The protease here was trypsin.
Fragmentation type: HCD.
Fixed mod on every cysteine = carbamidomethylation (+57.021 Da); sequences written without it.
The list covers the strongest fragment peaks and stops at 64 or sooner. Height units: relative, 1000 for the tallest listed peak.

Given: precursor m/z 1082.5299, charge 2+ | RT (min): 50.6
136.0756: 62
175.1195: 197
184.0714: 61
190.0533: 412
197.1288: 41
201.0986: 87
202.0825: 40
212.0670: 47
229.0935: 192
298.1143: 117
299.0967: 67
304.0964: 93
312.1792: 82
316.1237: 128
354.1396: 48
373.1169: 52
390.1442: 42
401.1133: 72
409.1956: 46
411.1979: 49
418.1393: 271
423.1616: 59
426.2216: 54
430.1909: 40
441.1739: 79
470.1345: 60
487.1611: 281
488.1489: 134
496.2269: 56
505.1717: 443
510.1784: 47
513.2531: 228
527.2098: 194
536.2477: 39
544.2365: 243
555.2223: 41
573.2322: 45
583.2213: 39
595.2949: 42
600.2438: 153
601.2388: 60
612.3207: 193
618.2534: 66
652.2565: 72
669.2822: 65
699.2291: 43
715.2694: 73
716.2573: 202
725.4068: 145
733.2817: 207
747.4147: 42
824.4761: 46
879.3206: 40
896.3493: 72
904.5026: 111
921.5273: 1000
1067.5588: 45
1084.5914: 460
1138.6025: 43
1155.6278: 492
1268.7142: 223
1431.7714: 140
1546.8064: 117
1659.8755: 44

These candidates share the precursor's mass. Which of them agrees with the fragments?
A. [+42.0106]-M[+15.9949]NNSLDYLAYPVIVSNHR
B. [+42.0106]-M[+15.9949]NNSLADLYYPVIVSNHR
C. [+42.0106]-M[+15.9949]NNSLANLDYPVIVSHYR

Answer: A
The b and y ions that match come to 21 for A, 16 for B and 8 for C.

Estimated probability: 99%
Fragment matches: [(136.0756, "immonium Y"), (175.1195, "y1"), (184.0714, "internal-NS-18"), (190.0533, "b1"), (197.1288, "internal-PV"), (201.0986, "internal-NN-28"), (202.0825, "internal-NS"), (229.0935, "internal-NN"), (298.1143, "internal-NNS-18"), (304.0964, "b2"), (312.1792, "y2"), (316.1237, "internal-NNS"), (354.1396, "b3-64"), (390.1442, "a3"), (401.1133, "b3-17"), (409.1956, "y3-17"), (418.1393, "b3"), (426.2216, "y3"), (430.1909, "internal-NSLD"), (441.1739, "b4-64"), (487.1611, "b4-18"), (488.1489, "b4-17"), (496.2269, "y4-17"), (505.1717, "b4"), (513.2531, "y4"), (595.2949, "y5-17"), (600.2438, "b5-18"), (612.3207, "y5"), (618.2534, "b5"), (669.2822, "b6-64"), (715.2694, "b6-18"), (716.2573, "b6-17"), (725.4068, "y6"), (733.2817, "b6"), (824.4761, "y7"), (879.3206, "b7-17"), (896.3493, "b7"), (904.5026, "y8-17"), (921.5273, "y8"), (1067.5588, "y9-17"), (1084.5914, "y9"), (1138.6025, "y10-17"), (1155.6278, "y10"), (1268.7142, "y11"), (1431.7714, "y12"), (1546.8064, "y13"), (1659.8755, "y14")]